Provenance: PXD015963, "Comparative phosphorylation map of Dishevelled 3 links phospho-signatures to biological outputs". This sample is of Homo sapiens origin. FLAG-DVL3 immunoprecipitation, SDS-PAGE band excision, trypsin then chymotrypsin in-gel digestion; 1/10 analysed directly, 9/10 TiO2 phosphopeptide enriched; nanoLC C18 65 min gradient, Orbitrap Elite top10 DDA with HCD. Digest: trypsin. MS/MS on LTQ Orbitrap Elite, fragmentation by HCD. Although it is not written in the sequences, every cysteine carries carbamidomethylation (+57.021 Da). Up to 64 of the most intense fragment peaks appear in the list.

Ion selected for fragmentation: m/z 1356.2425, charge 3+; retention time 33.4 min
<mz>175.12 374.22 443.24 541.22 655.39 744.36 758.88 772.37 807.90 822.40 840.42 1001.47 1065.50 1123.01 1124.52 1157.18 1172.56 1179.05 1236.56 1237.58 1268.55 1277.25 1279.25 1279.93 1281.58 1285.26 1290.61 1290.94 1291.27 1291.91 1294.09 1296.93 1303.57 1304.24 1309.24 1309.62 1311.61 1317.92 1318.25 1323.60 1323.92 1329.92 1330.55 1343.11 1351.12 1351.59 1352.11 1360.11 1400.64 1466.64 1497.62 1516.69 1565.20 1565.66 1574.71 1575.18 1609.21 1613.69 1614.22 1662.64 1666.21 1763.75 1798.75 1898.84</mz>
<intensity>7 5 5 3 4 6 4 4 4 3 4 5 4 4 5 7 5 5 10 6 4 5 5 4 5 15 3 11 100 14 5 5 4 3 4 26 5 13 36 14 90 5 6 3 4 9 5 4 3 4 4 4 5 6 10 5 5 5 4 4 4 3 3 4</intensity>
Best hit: TGGIGDSRPPSFHPHAGGGSQENLDNDTETDS(ph)LVS(ph)AQR - 70%; alternatively TGGIGDSRPPSFHPHAGGGSQENLDNDTET(ph)DSLVS(ph)AQR - 10%; alternatively TGGIGDSRPPSFHPHAGGGSQENLDNDT(ph)ETDSLVS(ph)AQR - 10%
The doubt is over which residue is modified.
Taxon: Homo sapiens | Neutral mass: 4065.706 Da
Interpreted peaks for the leading candidate:
175.12 y(1)
374.22 y(3)
541.22 y(4)
1613.69 y(29)++
744.36 b(8)
1172.56 b(12)
1309.62 b(13)
772.37 b(15)++
807.90 b(16)++
1065.50 b(22)++
1179.05 b(24)++
1236.56 b(25)++
1351.12 b(27)++
1516.69 b(30)++
1763.75 b(34)++
443.24 y(4)-H3PO4
655.39 y(6)-H3PO4
822.40 y(7)-H3PO4
1268.55 y(11)-H3PO4
1497.62 y(13)-H3PO4
1330.55 y(25)-H3PO4++
1565.20 b(31)-H2O++
1565.66 b(31)-NH3++
1323.60 prec-H3PO4+++